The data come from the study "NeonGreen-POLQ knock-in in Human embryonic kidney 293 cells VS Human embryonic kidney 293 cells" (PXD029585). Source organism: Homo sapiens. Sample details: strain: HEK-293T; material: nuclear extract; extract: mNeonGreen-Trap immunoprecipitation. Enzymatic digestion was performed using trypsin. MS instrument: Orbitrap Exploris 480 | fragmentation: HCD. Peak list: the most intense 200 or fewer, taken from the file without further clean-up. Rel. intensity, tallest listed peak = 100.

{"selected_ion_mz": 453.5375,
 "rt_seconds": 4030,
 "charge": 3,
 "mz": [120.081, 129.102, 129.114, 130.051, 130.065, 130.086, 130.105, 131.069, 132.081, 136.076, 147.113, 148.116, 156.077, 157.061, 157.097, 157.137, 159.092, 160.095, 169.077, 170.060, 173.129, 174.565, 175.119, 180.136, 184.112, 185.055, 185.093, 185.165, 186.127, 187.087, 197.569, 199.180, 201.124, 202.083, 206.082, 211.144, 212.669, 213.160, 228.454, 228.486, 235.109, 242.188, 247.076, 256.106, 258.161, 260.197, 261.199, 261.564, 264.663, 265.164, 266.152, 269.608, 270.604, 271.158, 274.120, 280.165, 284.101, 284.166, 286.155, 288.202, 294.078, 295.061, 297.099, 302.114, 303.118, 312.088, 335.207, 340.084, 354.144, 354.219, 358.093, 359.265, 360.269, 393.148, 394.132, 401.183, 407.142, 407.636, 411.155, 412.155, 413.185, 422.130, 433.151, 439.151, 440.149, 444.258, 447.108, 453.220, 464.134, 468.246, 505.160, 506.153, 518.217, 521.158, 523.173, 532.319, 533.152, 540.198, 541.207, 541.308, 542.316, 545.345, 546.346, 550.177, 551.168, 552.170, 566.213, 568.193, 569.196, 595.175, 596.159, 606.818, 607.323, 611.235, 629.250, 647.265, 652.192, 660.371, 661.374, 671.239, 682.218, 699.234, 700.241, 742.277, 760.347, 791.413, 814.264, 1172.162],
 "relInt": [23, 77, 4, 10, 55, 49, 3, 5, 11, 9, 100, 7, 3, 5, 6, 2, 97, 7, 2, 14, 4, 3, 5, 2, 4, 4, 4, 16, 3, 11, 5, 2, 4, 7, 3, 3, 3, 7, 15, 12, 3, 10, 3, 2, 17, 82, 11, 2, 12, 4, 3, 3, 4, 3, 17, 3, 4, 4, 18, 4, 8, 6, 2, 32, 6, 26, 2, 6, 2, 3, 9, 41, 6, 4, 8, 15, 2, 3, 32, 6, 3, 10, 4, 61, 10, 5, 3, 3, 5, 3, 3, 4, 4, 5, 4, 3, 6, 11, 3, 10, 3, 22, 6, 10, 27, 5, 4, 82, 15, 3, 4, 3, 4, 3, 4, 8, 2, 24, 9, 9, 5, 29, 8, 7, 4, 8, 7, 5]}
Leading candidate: no confident match
Measured neutral mass: 1357.591 Da